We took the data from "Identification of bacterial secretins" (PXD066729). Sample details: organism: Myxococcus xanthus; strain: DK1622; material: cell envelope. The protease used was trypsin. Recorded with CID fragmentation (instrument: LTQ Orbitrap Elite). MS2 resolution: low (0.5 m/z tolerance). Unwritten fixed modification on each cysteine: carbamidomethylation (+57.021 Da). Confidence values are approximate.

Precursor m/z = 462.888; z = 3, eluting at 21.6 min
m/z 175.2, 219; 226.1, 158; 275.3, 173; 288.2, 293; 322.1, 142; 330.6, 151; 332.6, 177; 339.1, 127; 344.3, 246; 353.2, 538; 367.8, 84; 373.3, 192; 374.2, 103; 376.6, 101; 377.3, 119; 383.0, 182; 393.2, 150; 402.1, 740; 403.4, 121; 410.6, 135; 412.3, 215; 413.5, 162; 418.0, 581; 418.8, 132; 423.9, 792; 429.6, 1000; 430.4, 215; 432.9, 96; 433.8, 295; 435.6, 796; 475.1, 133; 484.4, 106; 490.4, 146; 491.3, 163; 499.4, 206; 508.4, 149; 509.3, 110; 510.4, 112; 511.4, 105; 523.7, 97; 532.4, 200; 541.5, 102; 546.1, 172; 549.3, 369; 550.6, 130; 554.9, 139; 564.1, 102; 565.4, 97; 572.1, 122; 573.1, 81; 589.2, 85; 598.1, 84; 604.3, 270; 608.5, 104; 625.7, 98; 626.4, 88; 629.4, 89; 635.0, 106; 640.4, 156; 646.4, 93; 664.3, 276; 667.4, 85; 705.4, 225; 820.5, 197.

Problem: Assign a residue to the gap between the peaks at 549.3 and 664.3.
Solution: The distance between the peaks is 115.0, which fits the residue mass of aspartate (D), 115.0.

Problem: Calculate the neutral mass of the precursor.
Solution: It is 1385.642 Da, since (m/z − 1.00728) × 3 gives that value.

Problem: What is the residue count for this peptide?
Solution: 11 residues long.

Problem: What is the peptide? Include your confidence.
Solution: ENQHLTDM(ox)NLR, 0.99

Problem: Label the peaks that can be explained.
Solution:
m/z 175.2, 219 [y1]; 226.1, 158 [b2-H2O]; 275.3, 173 [none]; 288.2, 293 [y2]; 322.1, 142 [none]; 330.6, 151 [none]; 332.6, 177 [y5++]; 339.1, 127 [none]; 344.3, 246 [none]; 353.2, 538 [b6-H2O++]; 367.8, 84 [none]; 373.3, 192 [none]; 374.2, 103 [none]; 376.6, 101 [none]; 377.3, 119 [none]; 383.0, 182 [none]; 393.2, 150 [none]; 402.1, 740 [y3]; 403.4, 121 [none]; 410.6, 135 [none]; 412.3, 215 [none]; 413.5, 162 [none]; 418.0, 581 [none]; 418.8, 132 [none]; 423.9, 792 [none]; 429.6, 1000 [none]; 430.4, 215 [none]; 432.9, 96 [none]; 433.8, 295 [none]; 435.6, 796 [none]; 475.1, 133 [none]; 484.4, 106 [none]; 490.4, 146 [none]; 491.3, 163 [none]; 499.4, 206 [none]; 508.4, 149 [y8++]; 509.3, 110 [none]; 510.4, 112 [none]; 511.4, 105 [none]; 523.7, 97 [none]; 532.4, 200 [none]; 541.5, 102 [none]; 546.1, 172 [none]; 549.3, 369 [y4]; 550.6, 130 [none]; 554.9, 139 [none]; 564.1, 102 [none]; 565.4, 97 [none]; 572.1, 122 [none]; 573.1, 81 [none]; 589.2, 85 [none]; 598.1, 84 [none]; 604.3, 270 [b5-H2O]; 608.5, 104 [none]; 625.7, 98 [none]; 626.4, 88 [none]; 629.4, 89 [y10++]; 635.0, 106 [none]; 640.4, 156 [none]; 646.4, 93 [none]; 664.3, 276 [y5]; 667.4, 85 [none]; 705.4, 225 [b6-H2O]; 820.5, 197 [none].

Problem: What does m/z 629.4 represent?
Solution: The signal at m/z 629.4 is annotated y10++: the last 10 residues (NQHLTDMNLR), charge 2+.

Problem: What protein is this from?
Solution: NADH dehydrogenase I, M subunit (MXAN_1081, Q1DDD2, Myxococcus xanthus), residues 483 to 493.

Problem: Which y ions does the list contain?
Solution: y1, y2, y3, y4, y5, y8 and y10.